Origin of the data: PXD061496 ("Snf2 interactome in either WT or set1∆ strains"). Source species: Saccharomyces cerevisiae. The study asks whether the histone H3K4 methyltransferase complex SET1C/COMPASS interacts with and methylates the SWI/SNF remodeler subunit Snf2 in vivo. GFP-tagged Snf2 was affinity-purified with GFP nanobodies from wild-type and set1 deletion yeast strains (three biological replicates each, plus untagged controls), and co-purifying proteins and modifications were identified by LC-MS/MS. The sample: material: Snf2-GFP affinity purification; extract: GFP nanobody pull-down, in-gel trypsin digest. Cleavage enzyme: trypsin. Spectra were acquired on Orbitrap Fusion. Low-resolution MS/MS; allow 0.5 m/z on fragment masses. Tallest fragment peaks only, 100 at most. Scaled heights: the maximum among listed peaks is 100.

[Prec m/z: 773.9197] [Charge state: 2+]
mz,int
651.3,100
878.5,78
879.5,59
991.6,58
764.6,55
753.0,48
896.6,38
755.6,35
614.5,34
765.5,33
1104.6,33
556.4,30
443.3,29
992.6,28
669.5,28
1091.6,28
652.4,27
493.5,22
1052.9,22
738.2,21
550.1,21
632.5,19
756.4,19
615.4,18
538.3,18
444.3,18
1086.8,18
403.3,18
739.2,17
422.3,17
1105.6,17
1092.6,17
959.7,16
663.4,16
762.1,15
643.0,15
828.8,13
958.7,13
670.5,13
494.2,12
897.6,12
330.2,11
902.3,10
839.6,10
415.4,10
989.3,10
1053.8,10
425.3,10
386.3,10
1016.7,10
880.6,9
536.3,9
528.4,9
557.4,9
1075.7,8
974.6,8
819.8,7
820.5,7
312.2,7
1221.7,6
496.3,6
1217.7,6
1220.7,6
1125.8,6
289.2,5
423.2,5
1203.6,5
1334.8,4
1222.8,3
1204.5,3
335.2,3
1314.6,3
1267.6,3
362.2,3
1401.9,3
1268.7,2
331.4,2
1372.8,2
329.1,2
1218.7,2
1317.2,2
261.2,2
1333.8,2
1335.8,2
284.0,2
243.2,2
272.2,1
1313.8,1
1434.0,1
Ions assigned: b3-H2O 312.2 | b3 330.2 | y3 335.2 | a4 415.4 | y4 422.3 | y4 isotope 423.2 | b4-H2O 425.3 | b4 443.3 | y9++ 496.3 | a5 528.4 | y5 536.3 | b5-H2O 538.3 | b5 556.4 | b5 isotope 557.4 | y6 651.3 | y6 isotope 652.4 | b6 669.5 | b6 isotope 670.5 | y8 878.5 | b8 896.6 | b8 isotope 897.6 | y9-NH3 974.6 | y9 991.6 | y9 isotope 992.6 | y10 1104.6 | y10 isotope 1105.6 | b10 1125.8 | y11 1217.7 | y11 isotope 1218.7 | b12 1313.8 | a13 1372.8
Peptide call: LSEIILNIN[Deamidated]NSTSK
Assignment confidence: 75%
Next best: LSEIILNINN[Deamidated]STSK [20%]
From protein: SWI/SNF chromatin-remodeling complex subunit SWI1 (SWI1, P09547); Protein positions: 1207-1220; Organism: Saccharomyces cerevisiae; Measured neutral mass: 1545.825 Da